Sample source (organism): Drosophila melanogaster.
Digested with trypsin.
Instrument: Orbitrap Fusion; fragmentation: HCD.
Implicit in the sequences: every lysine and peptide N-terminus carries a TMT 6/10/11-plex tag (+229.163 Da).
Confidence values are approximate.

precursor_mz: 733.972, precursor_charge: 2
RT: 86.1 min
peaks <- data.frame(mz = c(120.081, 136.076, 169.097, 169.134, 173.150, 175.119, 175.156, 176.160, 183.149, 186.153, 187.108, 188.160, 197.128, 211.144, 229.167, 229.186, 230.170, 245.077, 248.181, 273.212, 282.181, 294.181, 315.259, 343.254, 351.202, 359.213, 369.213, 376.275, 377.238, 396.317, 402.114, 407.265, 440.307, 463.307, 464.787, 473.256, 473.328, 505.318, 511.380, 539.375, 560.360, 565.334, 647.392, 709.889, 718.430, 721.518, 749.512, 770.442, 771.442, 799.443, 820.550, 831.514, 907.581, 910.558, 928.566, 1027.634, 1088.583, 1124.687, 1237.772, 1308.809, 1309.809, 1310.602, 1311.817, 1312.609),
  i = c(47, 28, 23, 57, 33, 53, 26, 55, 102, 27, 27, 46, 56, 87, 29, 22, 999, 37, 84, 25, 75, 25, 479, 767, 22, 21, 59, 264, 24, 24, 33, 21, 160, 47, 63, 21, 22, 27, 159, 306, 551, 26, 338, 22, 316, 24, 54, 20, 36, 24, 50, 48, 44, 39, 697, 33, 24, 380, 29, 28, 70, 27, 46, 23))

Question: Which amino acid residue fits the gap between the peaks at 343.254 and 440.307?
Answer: Gap 97.053: proline (P), residue mass 97.053.

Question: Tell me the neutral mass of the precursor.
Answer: The m/z less the proton mass (1.00728), all multiplied by 2, is 1465.929 Da.

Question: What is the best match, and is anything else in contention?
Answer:
#1 LPVPIASPSK (firm)

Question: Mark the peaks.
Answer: 169.134 is internal PV-CO, 183.149 is internal PI-CO, 197.128 is internal PV, 211.144 is internal PI, 230.170 is cleaved tag, 282.181 is internal PIA, 294.181 is internal PVP, 315.259 is a1, 343.254 is b1, 351.202 is y5-NH3++, 369.213 is internal PIAS, 376.275 is y1, 407.265 is internal PVPI, 440.307 is b2, 463.307 is y2, 464.787 is y7++, 505.318 is y8-H2O++, 511.380 is a3, 539.375 is b3, 560.360 is y3, 565.334 is internal PVPIAS, 647.392 is y4, 718.430 is y5, 721.518 is a5, 749.512 is b5, 820.550 is b6, 831.514 is y6, 907.581 is b7, 910.558 is y7-H2O, 928.566 is y7, 1027.634 is y8, 1124.687 is y9

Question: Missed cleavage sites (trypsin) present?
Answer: No site was missed.

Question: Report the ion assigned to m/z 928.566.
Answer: At m/z 928.566 the ion is y7, which denotes the last 7 residues (PIASPSK), charge 1+.

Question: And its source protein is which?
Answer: Proton channel OtopLc (OtopLc, B7Z0W9), residues 955 to 964.

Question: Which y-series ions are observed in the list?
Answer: y1, y2, y3, y4, y5, y6, y7, y8 and y9.